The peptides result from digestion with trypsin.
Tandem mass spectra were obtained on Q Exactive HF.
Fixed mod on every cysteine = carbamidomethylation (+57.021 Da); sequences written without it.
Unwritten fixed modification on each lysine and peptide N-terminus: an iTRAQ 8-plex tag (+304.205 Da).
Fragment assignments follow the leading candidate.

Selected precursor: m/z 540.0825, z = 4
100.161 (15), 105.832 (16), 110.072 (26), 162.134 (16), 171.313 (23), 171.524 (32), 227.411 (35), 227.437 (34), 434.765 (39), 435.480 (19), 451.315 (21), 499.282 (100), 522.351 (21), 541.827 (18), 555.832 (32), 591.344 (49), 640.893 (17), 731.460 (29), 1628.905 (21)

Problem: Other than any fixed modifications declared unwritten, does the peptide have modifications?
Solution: No, none to report.

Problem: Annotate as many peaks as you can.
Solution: 451.315 y1+ +K, 522.351 y2+ +A, 731.460 b4+, 434.765 b5++ +H, 499.282 b6++ +E, 555.832 b7++ +I, 591.344 b8++ +A, 110.072 H immonium

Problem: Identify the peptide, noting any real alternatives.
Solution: AEILHEIAVLELAK, probability 99%

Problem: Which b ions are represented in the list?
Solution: b4, b5, b6, b7 and b8.

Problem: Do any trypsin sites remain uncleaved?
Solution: Count: 0.